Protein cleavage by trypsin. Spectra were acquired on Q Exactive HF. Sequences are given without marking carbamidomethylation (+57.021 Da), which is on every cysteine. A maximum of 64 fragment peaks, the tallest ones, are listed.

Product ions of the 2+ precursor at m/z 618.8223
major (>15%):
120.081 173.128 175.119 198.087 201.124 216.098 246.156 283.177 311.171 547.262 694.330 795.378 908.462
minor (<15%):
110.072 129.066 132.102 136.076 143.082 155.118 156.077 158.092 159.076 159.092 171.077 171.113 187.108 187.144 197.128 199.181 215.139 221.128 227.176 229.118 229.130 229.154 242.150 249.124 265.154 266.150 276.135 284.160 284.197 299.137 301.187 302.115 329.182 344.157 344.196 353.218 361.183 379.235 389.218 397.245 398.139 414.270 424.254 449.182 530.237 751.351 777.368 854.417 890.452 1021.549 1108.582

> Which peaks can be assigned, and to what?
120.081 is Imm-F, 129.066 is b2, 158.092 is y1-NH3, 159.076 is internal AS, 159.092 is Imm-W, 173.128 is internal SI-CO, 175.119 is y1, 187.144 is internal LT-CO, 197.128 is internal LT-H2O, 198.087 is b3-H2O, 199.181 is internal IL-CO, 201.124 is internal SI, 215.139 is internal LT, 216.098 is b3, 221.128 is internal TF-CO, 227.176 is internal IL, 229.130 is y2-NH3, 246.156 is y2, 249.124 is internal TF, 301.187 is a4, 302.115 is internal WD, 311.171 is b4-H2O, 329.182 is b4, 344.157 is y3-NH3, 361.183 is y3, 424.254 is b5-H2O, 449.182 is internal FWD, 530.237 is y4-NH3, 547.262 is y4, 694.330 is y5, 777.368 is y6-H2O, 795.378 is y6, 890.452 is y7-H2O, 908.462 is y7, 1021.549 is y8, 1108.582 is y9

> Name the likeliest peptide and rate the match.
GASILTFWDAR (99%)

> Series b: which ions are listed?
b2, b3 and b4.

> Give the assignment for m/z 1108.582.
m/z 1108.582 corresponds to y9, i.e. the last 9 residues (SILTFWDAR), charge 1+.

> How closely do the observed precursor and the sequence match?
Compared with the calculated m/z (618.8222), the error amounts to +0.1 ppm.

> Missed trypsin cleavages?
Zero missed sites.